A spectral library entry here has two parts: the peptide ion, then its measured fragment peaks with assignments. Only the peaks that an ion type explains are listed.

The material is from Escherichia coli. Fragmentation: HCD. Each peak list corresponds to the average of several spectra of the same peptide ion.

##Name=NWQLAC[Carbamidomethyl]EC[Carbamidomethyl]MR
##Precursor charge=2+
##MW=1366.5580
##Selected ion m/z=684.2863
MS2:
101.071 (0.35) <Imm-Q>
159.091 (0.41) <Imm-W>
175.119 (0.33) <y1>
242.149 (0.09) <internal-QL>
273.134 (1.00) <a2>
283.121 (0.08) <b2-H2O>
284.103 (0.21) <b2-NH3>
301.129 (0.37) <b2>
306.160 (0.09) <y2>
315.144 (0.09) <internal-WQ>
412.162 (0.14) <b3-NH3>
429.188 (0.47) <b3>
466.189 (0.15) <y3>
525.219 (0.09) <y8-H2O^2>
595.229 (0.13) <y4>
755.263 (0.34) <y5>
826.299 (0.68) <y6>
939.385 (0.64) <y7>
1050.411 (0.15) <y8-NH3>
1067.443 (0.35) <y8>
Est. probability: 99%

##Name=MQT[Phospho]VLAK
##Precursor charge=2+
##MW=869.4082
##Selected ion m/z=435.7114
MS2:
72.081 (0.12) <Imm-V>
84.045 (0.07) <Imm-Q-NH3>
84.081 (0.34) <Imm-K-NH3>
86.097 (0.91) <Imm-L/I>
101.071 (0.04) <Imm-Q>
104.053 (1.00) <Imm-M>
129.102 (0.36) <y1-H2O>
130.086 (0.24) <y1-NH3>
147.113 (0.34) <y1>
200.139 (0.04) <y2-H2O>
201.123 (0.09) <y2-NH3>
218.150 (0.20) <y2>
243.079 (0.06) <b2-NH3>
260.106 (0.08) <b2>
331.233 (0.12) <y3>
343.143 (0.11) <b3-H3PO4>
430.302 (0.07) <y4>
442.212 (0.06) <b4-H3PO4>
513.339 (0.22) <y5-H3PO4>
641.396 (0.11) <y6-H3PO4>
Est. probability: 99%

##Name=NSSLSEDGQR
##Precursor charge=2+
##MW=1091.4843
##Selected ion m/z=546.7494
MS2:
86.097 (0.40) <Imm-L/I>
87.056 (0.22) <a1>
88.040 (0.22) <Imm-D>
102.055 (0.04) <Imm-E>
147.076 (0.03) <internal-SS-CO>
157.061 (0.26) <internal-SS-H2O>
174.087 (0.56) <a2>
175.071 (0.04) <internal-SS>
175.119 (0.21) <y1>
184.072 (0.08) <b2-H2O>
185.055 (0.11) <b2-NH3>
202.082 (0.75) <b2>
217.082 (0.05) <internal-SE>
271.103 (0.40) <b3-H2O>
272.087 (0.07) <b3-NH3>
289.114 (0.10) <b3>
360.198 (0.61) <y3>
384.188 (0.06) <b4-H2O>
458.199 (0.03) <y4-NH3>
475.225 (0.25) <y4>
604.268 (0.26) <y5>
673.289 (0.07) <y6-H2O>
674.281 (0.03) <y6-H2O M+1>
691.300 (1.00) <y6>
804.384 (0.39) <y7>
891.415 (0.40) <y8>
Est. probability: 99%